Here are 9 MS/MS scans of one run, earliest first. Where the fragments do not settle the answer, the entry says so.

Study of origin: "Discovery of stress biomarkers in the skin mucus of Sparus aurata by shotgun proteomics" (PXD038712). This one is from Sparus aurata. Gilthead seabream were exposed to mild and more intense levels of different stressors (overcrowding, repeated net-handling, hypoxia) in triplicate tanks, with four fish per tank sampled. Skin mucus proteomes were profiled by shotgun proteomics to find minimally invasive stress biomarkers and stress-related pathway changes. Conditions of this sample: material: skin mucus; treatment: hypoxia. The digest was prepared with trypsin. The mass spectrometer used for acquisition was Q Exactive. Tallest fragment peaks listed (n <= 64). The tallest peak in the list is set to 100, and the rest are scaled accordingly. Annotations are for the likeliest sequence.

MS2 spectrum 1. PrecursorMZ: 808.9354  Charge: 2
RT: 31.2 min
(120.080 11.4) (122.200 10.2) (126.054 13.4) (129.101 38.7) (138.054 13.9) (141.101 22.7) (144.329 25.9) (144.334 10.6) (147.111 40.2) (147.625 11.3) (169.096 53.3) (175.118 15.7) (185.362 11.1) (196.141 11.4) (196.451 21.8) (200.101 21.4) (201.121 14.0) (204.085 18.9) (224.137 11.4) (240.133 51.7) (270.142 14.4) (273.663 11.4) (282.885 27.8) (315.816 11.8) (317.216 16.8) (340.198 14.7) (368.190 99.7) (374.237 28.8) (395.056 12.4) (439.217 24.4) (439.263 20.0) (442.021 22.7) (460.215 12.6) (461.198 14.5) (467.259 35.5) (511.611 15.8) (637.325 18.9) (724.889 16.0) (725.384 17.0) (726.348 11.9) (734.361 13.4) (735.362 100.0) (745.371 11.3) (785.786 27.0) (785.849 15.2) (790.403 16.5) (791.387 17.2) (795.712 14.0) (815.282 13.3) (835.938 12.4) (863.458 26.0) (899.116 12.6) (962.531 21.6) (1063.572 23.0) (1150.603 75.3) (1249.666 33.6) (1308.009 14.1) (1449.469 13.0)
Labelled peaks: [(129.101, "y1-H2O"), (141.101, "a2"), (147.111, "y1"), (169.096, "b2"), (200.101, "int(AQ)"), (201.121, "int(TV)"), (240.133, "b3"), (340.198, "a4"), (368.190, "b4"), (439.217, "y3"), (439.263, "a5"), (460.215, "int(PAQY)"), (467.259, "b5"), (637.325, "b7-H2O"), (724.889, "y13^2+"), (725.384, "y13^2+ isotope"), (735.362, "y6"), (863.458, "y7"), (962.531, "y8"), (1063.572, "y9"), (1150.603, "y10"), (1249.666, "y11")]
Possible sequences:
1. PAAQVSTVKPAQYEK (very strong)

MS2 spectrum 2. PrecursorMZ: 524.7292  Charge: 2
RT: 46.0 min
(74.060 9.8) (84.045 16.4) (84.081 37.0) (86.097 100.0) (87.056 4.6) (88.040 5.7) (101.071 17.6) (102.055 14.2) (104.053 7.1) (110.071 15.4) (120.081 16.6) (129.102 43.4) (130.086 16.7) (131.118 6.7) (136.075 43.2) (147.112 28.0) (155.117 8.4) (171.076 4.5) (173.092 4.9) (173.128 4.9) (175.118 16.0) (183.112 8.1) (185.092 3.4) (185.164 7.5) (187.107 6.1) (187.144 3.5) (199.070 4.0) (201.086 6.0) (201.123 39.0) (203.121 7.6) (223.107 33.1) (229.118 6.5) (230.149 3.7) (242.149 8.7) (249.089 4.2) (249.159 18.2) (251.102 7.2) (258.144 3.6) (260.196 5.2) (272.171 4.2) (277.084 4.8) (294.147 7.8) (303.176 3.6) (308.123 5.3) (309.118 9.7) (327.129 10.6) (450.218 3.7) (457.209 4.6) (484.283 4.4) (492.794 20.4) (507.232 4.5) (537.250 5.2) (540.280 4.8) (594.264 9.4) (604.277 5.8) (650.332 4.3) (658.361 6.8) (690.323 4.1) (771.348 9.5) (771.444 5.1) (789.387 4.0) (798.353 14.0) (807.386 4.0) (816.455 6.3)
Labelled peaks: [(104.053, "immonium M"), (120.081, "immonium F"), (136.075, "immonium Y"), (175.118, "y1"), (223.107, "a2"), (251.102, "b2"), (308.123, "b3"), (507.232, "y5"), (594.264, "y6"), (798.353, "y8")]
Possible sequences:
1. SYGFSGGSMR (strong)

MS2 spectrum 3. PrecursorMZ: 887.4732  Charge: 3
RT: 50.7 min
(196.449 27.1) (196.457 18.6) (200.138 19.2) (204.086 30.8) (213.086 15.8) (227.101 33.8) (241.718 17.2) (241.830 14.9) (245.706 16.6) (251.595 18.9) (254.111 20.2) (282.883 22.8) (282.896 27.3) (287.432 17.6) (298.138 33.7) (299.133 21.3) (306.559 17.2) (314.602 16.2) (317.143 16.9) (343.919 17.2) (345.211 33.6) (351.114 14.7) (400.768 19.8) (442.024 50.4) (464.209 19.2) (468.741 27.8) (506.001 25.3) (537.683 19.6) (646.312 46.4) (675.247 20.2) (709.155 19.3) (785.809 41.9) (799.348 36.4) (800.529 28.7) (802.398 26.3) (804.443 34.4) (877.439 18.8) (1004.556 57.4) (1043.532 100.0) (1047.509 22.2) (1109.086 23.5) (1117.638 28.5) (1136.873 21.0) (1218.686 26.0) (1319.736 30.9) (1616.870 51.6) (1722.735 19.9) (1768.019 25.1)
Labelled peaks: [(298.138, "int(APE)"), (299.133, "b4-H2O"), (317.143, "b4"), (345.211, "y3"), (804.443, "y7"), (1004.556, "y9"), (1043.532, "b11"), (1117.638, "y10"), (1218.686, "y11"), (1319.736, "y12"), (1616.870, "y15")]
Possible sequences:
1. GSTAKPVQ[Deamidated]TTAPEATTLTVETTKPTK at M+1 (strong)

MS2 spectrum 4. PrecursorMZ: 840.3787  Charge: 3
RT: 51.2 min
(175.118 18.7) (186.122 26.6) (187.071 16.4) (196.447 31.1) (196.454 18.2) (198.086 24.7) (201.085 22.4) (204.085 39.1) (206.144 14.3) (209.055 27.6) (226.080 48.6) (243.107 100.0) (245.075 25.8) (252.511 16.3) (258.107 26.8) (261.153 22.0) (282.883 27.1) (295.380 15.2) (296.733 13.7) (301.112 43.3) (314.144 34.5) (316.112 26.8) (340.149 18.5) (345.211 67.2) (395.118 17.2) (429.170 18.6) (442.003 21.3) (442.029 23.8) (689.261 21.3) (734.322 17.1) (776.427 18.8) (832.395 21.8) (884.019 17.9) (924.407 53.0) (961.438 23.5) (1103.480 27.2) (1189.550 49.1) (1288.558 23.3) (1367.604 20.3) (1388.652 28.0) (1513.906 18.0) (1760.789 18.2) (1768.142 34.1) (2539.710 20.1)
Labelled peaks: [(226.080, "b2-NH3"), (243.107, "b2"), (258.107, "int(GAE)"), (314.144, "b3"), (316.112, "int(ADE)"), (345.211, "y3"), (429.170, "b4"), (832.395, "y7"), (924.407, "y17^2+"), (961.438, "y8"), (1189.550, "y10"), (1388.652, "y12")]
Possible sequences:
1. NQADEISDGAEAQEVEDDEKPTK at M+1 (strong)

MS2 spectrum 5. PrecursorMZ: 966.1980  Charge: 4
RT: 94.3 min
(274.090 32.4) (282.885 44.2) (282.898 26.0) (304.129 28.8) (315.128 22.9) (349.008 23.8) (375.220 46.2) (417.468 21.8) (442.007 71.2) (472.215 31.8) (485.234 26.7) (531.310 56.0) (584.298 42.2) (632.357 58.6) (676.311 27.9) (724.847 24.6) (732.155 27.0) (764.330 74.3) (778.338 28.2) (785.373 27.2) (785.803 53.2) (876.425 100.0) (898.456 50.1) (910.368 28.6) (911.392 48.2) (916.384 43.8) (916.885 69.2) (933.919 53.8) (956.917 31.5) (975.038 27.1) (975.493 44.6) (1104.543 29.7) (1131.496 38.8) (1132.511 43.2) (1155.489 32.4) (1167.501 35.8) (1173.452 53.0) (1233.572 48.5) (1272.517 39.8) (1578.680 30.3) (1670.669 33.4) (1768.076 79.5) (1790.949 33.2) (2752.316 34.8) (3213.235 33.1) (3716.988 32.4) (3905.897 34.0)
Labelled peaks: [(315.128, "int(QGE)"), (375.220, "y3"), (485.234, "b5"), (531.310, "y5"), (584.298, "b6"), (632.357, "y6"), (785.373, "b8"), (876.425, "y8"), (898.456, "b9"), (910.368, "y16-NH3^2+"), (975.493, "y9"), (1104.543, "y10"), (1131.496, "y20^2+"), (1233.572, "y11"), (1578.680, "y14")]
Possible sequences:
1. VQGEAVSNIQENTQTPTVQEESEEEEVDETGVEVK at M+1 (moderate)
2. VQGEAVSNIQEN[Deamidated]TQTPTVQEESEEEEVDETGVEVK (very weak)

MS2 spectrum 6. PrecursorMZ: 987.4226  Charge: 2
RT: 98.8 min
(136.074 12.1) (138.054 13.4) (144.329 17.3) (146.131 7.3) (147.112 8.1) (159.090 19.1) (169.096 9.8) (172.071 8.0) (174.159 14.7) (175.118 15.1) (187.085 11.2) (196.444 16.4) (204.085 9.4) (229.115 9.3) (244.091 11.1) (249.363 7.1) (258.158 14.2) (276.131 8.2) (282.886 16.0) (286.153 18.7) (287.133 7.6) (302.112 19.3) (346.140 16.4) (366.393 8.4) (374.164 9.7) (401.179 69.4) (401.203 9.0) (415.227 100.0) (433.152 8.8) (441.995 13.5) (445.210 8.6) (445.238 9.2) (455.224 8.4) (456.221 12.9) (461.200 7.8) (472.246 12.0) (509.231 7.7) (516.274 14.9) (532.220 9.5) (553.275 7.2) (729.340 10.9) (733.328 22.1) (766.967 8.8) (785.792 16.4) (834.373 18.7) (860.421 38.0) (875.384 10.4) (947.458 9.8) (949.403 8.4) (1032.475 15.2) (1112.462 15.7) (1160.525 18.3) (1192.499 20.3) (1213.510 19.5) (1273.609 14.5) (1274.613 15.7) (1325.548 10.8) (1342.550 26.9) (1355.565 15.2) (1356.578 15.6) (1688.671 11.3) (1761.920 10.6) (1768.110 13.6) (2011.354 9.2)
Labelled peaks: [(136.074, "immonium Y"), (147.112, "y1"), (159.090, "immonium W"), (172.071, "int(GGG)"), (258.158, "a2"), (286.153, "b2"), (346.140, "int(DMV)"), (401.179, "b3"), (415.227, "y5"), (433.152, "int(WDM)"), (516.274, "y6"), (532.220, "b4"), (733.328, "y8"), (834.373, "y9"), (949.403, "y10"), (1112.462, "y11"), (1213.510, "y12"), (1342.550, "y13")]
Possible sequences:
1. VWDMVETYDTGC[Carbamidomethyl]TPGGGK at M+1 (very strong)

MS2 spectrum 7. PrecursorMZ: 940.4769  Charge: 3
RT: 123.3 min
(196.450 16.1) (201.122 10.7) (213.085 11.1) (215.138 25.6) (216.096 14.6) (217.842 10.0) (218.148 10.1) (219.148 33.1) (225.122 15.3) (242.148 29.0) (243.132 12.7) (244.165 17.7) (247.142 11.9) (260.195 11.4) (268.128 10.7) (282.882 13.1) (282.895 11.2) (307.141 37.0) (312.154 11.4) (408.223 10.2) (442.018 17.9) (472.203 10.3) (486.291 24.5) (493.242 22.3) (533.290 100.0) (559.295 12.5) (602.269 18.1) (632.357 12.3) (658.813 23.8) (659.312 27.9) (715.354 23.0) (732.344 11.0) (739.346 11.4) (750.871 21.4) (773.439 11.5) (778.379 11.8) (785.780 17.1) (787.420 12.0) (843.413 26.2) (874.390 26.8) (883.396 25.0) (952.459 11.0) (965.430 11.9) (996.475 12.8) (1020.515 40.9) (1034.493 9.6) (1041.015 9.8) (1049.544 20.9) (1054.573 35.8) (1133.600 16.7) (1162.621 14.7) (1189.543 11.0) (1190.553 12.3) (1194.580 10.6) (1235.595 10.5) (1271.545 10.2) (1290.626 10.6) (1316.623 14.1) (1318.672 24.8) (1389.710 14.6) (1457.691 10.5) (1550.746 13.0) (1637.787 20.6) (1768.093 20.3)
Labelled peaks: [(242.148, "int(LAG)"), (472.203, "int(PSATD)"), (533.290, "y5"), (602.269, "b11^2+"), (632.357, "y6"), (658.813, "b12^2+"), (659.312, "b12^2+ isotope"), (715.354, "b13^2+"), (732.344, "b6"), (750.871, "b14^2+"), (843.413, "b16^2+"), (1020.515, "y10"), (1133.600, "y11"), (1316.623, "b12"), (1318.672, "y13"), (1389.710, "y14")]
Possible sequences:
1. KHHAEEPSATDLLAGQLSSDVVPTSTK at M+1 (strong)

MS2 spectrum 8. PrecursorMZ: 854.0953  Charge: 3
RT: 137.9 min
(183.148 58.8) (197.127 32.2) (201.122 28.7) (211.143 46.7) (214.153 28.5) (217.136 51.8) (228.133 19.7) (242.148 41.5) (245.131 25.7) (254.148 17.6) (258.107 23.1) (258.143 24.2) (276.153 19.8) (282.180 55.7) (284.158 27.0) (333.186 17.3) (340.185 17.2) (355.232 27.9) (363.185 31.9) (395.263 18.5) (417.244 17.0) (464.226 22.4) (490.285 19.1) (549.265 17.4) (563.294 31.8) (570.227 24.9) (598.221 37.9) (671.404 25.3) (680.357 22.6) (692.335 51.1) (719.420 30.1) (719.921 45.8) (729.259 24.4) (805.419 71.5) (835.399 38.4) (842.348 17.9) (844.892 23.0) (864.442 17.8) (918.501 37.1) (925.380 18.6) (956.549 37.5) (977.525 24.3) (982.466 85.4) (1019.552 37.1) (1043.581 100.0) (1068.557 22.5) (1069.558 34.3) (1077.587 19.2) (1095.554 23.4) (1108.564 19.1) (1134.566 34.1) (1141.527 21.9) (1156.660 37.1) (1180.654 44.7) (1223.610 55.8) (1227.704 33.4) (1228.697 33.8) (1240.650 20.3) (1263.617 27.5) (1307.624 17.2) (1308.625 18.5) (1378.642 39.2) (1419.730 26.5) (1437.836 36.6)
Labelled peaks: [(228.133, "a3"), (258.143, "y2-H2O"), (276.153, "y2"), (490.285, "y4"), (680.357, "b7-H2O"), (835.399, "y7"), (982.466, "y8"), (1095.554, "y9"), (1141.527, "b11"), (1223.610, "y11"), (1419.730, "y13")]
Possible sequences:
1. ASPIETVGEQEPVGAIFDTETLEK (strong)

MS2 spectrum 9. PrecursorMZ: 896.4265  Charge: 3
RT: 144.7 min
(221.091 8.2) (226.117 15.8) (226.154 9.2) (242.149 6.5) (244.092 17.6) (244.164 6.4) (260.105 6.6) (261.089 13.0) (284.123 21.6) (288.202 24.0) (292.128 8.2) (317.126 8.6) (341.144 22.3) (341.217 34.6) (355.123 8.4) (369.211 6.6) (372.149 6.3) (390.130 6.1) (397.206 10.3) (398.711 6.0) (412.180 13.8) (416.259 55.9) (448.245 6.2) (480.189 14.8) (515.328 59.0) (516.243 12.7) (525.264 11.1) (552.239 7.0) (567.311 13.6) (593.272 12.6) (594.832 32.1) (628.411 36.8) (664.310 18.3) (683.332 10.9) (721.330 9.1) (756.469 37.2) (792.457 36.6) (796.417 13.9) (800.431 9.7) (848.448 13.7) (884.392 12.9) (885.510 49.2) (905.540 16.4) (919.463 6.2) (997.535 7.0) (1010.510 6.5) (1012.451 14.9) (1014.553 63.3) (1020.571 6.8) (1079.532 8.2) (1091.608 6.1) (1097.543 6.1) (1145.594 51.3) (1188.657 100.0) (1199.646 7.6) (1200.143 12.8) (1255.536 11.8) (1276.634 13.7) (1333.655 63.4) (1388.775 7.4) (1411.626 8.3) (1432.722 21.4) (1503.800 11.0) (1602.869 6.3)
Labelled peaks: [(221.091, "b2"), (242.149, "int(QL)"), (244.092, "int(QN[Deamidated])"), (260.105, "int(MQ)"), (261.089, "int(ME)"), (288.202, "y2"), (292.128, "int(YQ)"), (317.126, "int(GMQ)"), (341.217, "int(QLV)"), (372.149, "int(QN[Deamidated]Q)"), (390.130, "int(MEE)"), (416.259, "y3"), (480.189, "b4"), (515.328, "y4"), (593.272, "b5"), (628.411, "y5"), (664.310, "b6"), (721.330, "b7"), (756.469, "y6"), (884.392, "b8"), (885.510, "y7"), (997.535, "y8-NH3"), (1012.451, "b9"), (1014.553, "y8"), (1145.594, "y9"), (1255.536, "b11"), (1276.634, "y10"), (1333.655, "y11"), (1411.626, "b13"), (1432.722, "y12")]
Possible sequences:
1. YGMQLAGYQN[Deamidated]QVGMMEEQLVQLR (moderate)
2. YGMQLAGYQNQ[Deamidated]VGMMEEQLVQLR (very weak)